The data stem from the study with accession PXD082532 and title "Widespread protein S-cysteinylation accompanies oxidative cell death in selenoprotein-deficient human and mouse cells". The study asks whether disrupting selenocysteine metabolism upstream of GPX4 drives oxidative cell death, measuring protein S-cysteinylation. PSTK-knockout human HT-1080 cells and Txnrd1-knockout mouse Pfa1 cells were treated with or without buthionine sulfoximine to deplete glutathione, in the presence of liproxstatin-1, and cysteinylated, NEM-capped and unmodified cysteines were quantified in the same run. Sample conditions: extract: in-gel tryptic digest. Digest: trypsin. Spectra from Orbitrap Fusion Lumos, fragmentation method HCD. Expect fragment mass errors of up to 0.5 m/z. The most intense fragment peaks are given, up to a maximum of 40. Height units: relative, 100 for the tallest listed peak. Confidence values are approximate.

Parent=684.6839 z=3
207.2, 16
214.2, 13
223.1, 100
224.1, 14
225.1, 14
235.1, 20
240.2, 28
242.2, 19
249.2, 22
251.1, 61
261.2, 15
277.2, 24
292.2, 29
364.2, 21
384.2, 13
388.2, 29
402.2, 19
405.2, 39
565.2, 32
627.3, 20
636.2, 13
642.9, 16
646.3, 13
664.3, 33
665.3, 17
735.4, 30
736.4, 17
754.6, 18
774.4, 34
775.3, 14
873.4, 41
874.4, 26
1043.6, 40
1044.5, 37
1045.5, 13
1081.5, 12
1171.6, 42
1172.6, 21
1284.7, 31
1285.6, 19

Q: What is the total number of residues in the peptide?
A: It contains 16 residues.

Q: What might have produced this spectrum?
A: SYLYQILQGIVFC(nem)HSR
Estimated confidence: 99%
Lower-ranked matches: -

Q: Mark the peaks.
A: 627.3 y4 | 774.4 y5 | 873.4 y6 | 1043.6 y8 | 1171.6 y9 | 1284.7 y10 | 642.9 y10²⁺ | 251.1 b2 | 364.2 b3 | 754.6 y12-H2O²⁺ | 223.1 a2 | 775.3 y5+i | 874.4 y6+i | 1172.6 y9+i | 1285.6 y10+i

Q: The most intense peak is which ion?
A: It is a2 at m/z 223.1: the first 2 residues (SY), charge 1+, minus CO.

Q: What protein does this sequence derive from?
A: Cyclin-dependent kinase 1 (CDK1, P06493, Homo sapiens), residues 107 to 122.